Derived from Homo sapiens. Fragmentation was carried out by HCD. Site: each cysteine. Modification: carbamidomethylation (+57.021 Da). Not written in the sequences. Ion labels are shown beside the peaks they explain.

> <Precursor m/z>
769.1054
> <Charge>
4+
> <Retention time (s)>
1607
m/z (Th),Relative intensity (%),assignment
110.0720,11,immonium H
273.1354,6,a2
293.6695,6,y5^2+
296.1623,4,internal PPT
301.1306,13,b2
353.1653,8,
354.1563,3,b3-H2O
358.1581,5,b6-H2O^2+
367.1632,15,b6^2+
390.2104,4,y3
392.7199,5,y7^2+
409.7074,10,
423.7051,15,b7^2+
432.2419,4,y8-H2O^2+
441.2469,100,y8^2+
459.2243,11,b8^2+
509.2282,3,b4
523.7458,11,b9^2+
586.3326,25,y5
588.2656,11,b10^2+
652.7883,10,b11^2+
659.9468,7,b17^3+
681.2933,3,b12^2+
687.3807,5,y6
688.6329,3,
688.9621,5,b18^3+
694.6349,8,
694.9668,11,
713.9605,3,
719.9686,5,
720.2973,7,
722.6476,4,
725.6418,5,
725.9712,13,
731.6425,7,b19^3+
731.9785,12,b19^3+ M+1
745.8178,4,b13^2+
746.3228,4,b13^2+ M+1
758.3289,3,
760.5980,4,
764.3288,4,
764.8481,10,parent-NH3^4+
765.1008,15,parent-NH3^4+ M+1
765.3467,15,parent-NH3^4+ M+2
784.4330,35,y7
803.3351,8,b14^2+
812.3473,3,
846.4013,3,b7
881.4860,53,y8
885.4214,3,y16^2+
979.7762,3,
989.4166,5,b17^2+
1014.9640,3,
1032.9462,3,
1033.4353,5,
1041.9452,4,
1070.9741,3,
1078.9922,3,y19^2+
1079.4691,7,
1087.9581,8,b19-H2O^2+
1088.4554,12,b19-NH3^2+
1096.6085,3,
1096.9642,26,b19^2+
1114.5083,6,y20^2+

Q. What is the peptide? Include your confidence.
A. HYAHSHLAEEEGEDKEDSQPPTPVSQR [99%]

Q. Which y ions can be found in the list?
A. y3, y5, y6, y7, y8, y16, y19 and y20.

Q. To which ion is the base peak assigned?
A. The annotation at m/z 441.2469 is y8^2+, which stands for the last 8 residues (PPTPVSQR), charge 2+.

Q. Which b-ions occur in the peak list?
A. b2, b4, b6, b7, b8, b9, b10, b11, b12, b13, b14, b17, b18 and b19.